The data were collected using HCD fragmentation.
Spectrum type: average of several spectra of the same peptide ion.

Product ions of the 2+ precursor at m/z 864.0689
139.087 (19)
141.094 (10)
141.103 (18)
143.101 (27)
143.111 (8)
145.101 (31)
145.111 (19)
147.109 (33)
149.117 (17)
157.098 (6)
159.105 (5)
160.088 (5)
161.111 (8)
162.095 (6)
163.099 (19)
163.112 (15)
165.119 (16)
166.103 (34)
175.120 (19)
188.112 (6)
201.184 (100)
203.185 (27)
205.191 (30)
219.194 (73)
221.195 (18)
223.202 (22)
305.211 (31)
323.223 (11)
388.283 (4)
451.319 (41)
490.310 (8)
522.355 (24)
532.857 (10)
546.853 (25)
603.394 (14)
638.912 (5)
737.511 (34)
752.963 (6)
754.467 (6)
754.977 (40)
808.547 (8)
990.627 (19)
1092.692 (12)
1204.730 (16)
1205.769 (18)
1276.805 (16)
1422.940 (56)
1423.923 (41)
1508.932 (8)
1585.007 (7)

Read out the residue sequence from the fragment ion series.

The 2+ precursor at m/z 864.0689 corresponds to a neutral mass of 1726.123 Da.

The y ions, taken from the C-terminus, build up from water plus a proton (19.018):
y1 451.319: +432.301 = K(+304.21)
y2 522.355: +71.036 = A
y 990.627: +468.272 = a gap (residues unknown)
Last y -> MH+ (whole peptide): 736.50 = K(+304.21) with the terminal +304.21

b series (read from the N-terminus; start 1.007, a proton):
b1 737.511: +736.504 = K(+304.21) with the terminal +304.21
b2 808.547: +71.036 = A
b 1092.692: +284.145 = a gap, perhaps F + H, or Q + R
b 1205.769: +113.077 = L/I
b 1276.805: +71.036 = A
Whole peptide (MH+, less water) minus the last b ion: 432.31 = K(+304.21)

Putting the steps together: [+304.2054]-K[+304.2054]A[gap 284.145]LAK[+304.2054]. This is not a full sequence. L = Leu or Ile.

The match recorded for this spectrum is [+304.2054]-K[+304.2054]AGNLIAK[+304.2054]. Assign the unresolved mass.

284.145 = GNL (calculated 284.148)
Its calculated mass is 1726.123 Da, and the precursor gives 1726.123.

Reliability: firm
Peak assignments: 451.32: y1, 737.51: b1, 305.21: cleaved tag, 546.85: b5(2+), 522.36: y2, 990.63: y7, 1205.77: b6, 1276.81: b7, 603.39: b6(2+), 1092.69: b5, 490.31: b4(2+), 808.55: b2, 638.91: b7(2+)